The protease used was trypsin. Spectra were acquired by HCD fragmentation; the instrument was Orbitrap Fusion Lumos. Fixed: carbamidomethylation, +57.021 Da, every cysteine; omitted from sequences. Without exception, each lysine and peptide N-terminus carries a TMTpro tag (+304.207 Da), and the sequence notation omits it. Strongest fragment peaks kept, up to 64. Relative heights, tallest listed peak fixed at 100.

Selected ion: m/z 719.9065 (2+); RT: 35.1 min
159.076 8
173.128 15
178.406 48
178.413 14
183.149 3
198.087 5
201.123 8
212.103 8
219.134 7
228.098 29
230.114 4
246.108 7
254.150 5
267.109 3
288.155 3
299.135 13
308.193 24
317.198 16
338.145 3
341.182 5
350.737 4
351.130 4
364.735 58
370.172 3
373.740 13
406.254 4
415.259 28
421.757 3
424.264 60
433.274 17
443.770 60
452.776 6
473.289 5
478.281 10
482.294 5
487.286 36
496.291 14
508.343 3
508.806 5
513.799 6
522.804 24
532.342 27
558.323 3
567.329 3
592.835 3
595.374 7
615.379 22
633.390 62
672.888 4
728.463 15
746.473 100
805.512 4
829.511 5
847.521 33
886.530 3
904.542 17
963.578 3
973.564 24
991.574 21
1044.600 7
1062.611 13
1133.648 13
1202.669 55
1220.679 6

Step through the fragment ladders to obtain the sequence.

Converting the precursor at m/z 719.9065 (2+) to neutral mass gives 1437.798 Da.

b ladder, starting at 1.007 for a proton, read from the N-terminus:
b1 433.274: +432.267 = Q with the terminal +304.21
b2 532.342: +99.068 = V
b3 633.390: +101.048 = T
b4 746.473: +113.083 = L/I
b5 847.521: +101.048 = T
b6 904.542: +57.021 = G
b7 991.574: +87.032 = S
b8 1062.611: +71.037 = A
b9 1133.648: +71.037 = A
b10 1220.679: +87.031 = S
From the final b ion to the whole peptide (MH+ minus water): 200.12 = perhaps L/I + S, or T + V (order unknown)

The steps fix QVTLTGSAAS[gap 200.12], where a mass stands for residues that they leave open. Each L may be isoleucine.

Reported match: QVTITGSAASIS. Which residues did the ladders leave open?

200.12 = IS (calculated 200.116)
Peptide mass: 1437.800 Da (calculated).

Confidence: confident, 99%
Fragment matches:
* 159.076 = internal-TG
* 201.123 = y_2-H2O
* 212.103 = internal-SAA-H2O
* 219.134 = y_2
* 228.098 = internal-TGS-H2O
* 230.114 = internal-SAA
* 246.108 = internal-TGS
* 288.155 = y_3-H2O
* 433.274 = b_1
* 532.342 = b_2
* 615.379 = b_3-H2O
* 633.390 = b_3
* 728.463 = b_4-H2O
* 746.473 = b_4
* 829.511 = b_5-H2O
* 847.521 = b_5
* 886.530 = b_6-H2O
* 904.542 = b_6
* 963.578 = a_7
* 973.564 = b_7-H2O
* 991.574 = b_7
* 1044.600 = b_8-H2O
* 1062.611 = b_8
* 1133.648 = b_9
* 1202.669 = b_10-H2O
* 1220.679 = b_10